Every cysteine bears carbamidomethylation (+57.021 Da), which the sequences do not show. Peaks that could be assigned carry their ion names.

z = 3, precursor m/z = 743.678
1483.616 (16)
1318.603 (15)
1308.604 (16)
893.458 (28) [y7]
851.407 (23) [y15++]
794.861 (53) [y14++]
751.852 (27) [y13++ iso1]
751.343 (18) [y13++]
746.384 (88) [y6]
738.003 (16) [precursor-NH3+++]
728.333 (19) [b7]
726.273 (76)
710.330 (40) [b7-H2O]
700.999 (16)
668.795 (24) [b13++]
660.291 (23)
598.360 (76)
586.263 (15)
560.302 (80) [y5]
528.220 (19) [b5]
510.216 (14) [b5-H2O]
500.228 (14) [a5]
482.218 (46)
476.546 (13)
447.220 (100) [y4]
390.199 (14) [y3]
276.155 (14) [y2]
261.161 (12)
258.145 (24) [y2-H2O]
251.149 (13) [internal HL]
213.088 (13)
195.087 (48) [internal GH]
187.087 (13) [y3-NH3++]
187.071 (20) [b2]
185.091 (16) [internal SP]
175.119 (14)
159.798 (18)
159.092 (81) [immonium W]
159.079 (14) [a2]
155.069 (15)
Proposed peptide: EGFGHLSPTGTTEFWLGNEK, carrying a sodium ion in place of a proton (+21.982 Da) at an undetermined site (90%)
Organism: Homo sapiens; Precursor neutral mass: 2228.012 Da

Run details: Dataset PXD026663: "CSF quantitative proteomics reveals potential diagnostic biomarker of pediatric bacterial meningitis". Derived from Homo sapiens. Conditions of this sample: material: cerebrospinal fluid. Peptides were generated by digestion with trypsin. Instrument | Q Exactive. Note that fragments of known charge are reported as if singly charged.